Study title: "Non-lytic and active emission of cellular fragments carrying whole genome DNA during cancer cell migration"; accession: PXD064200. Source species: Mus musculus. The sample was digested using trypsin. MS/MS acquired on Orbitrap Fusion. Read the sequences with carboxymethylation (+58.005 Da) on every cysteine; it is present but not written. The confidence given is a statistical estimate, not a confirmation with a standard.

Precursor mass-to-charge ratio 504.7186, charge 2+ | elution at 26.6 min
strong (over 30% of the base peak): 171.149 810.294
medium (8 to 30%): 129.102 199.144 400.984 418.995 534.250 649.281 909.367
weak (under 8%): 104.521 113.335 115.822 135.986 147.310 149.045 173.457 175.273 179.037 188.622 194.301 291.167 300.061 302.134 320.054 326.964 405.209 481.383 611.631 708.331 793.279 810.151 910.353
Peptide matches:
1. VVCDENGSK	confident
Modified residues: only the fixed ones | Theoretical neutral mass: 1007.4230 Da | Precursor error: -0.3 ppm | Backbone bonds with an ion: 6 of 8 | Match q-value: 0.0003 | Precursor neutral mass: 1007.423 Da
Ions assigned: y(1)-18 (129.102); a(2) (171.149); b(2) (199.144); y(3) (291.167); y(4) (405.209); y(5) (534.250); y(6) (649.281); y(7) (810.294); y(8) (909.367)